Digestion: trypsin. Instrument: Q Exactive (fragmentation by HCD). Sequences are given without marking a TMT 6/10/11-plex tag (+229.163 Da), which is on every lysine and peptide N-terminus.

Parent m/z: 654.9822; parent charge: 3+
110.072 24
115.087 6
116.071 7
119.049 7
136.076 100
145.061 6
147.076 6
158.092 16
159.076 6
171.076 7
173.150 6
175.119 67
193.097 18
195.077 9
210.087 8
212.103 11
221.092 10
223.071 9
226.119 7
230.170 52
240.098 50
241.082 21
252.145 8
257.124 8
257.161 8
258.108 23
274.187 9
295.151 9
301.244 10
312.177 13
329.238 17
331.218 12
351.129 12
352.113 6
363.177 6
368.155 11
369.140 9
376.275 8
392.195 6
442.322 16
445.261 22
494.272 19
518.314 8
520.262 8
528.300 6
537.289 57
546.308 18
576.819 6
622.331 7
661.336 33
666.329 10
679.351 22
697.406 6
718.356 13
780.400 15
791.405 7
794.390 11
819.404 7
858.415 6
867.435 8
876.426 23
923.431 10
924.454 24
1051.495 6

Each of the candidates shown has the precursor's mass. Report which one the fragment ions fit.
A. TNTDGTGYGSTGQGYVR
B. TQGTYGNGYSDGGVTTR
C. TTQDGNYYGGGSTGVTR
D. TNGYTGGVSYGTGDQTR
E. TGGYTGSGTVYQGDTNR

A, TNTDGTGYGSTGQGYVR.

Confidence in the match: firm
Peak identities: 136.076 [immonium Y], 175.119 [y1], 230.170 [tag ion], 661.336 [b4], 924.454 [y9], 876.426 [b7], 679.351 [y6], 445.261 [b2], 494.272 [y4], 193.097 [int(GY-CO)], 546.308 [b3], 158.092 [y1-NH3], 780.400 [y7], 718.356 [b5], 331.218 [b1], 221.092 [int(GY)], 274.187 [y2], 518.314 [a3], 257.161 [y2-NH3], 867.435 [y8], 819.404 [b6], 622.331 [y5], 791.405 [a6], 159.076 [int(GT)], 528.300 [b3-H2O], 858.415 [b7-H2O], 145.061 [int(GS)]